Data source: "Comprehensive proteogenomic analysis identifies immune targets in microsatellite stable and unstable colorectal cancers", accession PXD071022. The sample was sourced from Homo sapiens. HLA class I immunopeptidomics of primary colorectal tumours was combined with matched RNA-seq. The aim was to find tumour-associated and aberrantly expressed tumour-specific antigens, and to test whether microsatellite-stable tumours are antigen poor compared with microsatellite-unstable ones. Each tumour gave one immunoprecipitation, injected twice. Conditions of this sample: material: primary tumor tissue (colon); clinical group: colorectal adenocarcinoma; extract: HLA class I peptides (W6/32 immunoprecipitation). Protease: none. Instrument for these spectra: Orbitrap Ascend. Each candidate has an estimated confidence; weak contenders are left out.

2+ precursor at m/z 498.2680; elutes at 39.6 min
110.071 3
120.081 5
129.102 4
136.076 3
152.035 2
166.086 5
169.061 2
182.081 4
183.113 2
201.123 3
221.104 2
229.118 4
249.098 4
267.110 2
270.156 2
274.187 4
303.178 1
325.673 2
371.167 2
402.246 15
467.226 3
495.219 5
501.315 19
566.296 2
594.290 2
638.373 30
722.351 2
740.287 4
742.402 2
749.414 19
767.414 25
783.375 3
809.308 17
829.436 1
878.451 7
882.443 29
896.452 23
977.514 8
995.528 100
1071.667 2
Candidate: LDEHVQRV
Confidence in the match: 0.99
Alternative assignments: none found
Error: +1.9 ppm
What each peak is:
ion	m/z
p	995.528
y5	638.373
y7	882.443
y6	767.414
y4	501.315
y3	402.246
b7	878.451
b4	495.219
int(EH-H2O)	249.098
y2	274.187
b2	229.118
a2	201.123
a4	467.226
immonium H	110.071
b5	594.290
int(EH)	267.110
b6	722.351
a5	566.296